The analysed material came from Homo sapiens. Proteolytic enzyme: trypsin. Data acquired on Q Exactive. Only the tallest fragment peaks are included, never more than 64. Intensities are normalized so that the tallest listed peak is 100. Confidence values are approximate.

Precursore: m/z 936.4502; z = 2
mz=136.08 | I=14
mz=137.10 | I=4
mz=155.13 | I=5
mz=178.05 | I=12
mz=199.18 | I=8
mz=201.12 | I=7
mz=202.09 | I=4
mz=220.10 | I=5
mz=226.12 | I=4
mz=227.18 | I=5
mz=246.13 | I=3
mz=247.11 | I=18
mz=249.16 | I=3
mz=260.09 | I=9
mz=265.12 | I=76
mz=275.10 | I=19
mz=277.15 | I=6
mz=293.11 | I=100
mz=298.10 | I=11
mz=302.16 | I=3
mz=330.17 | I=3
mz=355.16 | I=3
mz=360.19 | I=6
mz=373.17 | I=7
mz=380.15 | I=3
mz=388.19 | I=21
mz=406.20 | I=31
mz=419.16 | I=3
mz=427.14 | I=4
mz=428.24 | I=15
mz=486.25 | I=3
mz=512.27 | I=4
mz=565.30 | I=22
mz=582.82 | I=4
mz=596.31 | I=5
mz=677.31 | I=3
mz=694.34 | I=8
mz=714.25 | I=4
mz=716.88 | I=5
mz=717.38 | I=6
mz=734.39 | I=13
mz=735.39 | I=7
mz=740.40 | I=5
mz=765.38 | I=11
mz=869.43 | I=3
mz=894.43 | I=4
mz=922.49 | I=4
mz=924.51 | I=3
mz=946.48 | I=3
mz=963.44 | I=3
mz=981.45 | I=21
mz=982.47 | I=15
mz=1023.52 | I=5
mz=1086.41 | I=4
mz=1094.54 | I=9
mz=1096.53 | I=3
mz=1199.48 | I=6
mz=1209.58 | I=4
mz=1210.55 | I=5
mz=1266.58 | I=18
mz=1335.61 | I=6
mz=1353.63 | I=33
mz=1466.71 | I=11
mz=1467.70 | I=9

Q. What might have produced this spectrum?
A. EYLLSGDISEAEHC[+57.0215]LK[+8.0142]
ID confidence: 99%

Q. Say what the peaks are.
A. {"136.08": "Y immonium", "155.13": "y1", "199.18": "int. LL-CO", "201.12": "int. LS", "227.18": "int. LL", "249.16": "int. YL-CO", "260.09": "int. SGD", "265.12": "a2", "275.10": "b2-H2O", "277.15": "int. YL", "293.11": "b2", "298.10": "int. HC[+57.0215]", "330.17": "int. ISE", "373.17": "int. LSGD", "388.19": "b3-H2O", "406.20": "b3", "427.14": "int. EHC[+57.0215]", "428.24": "y3", "565.30": "y4", "677.31": "y12 2+", "694.34": "y5", "765.38": "y6", "894.43": "y7", "963.44": "y8-H2O", "981.45": "y8", "1094.54": "y9", "1209.58": "y10", "1266.58": "y11", "1335.61": "y12-H2O", "1353.63": "y12", "1466.71": "y13"}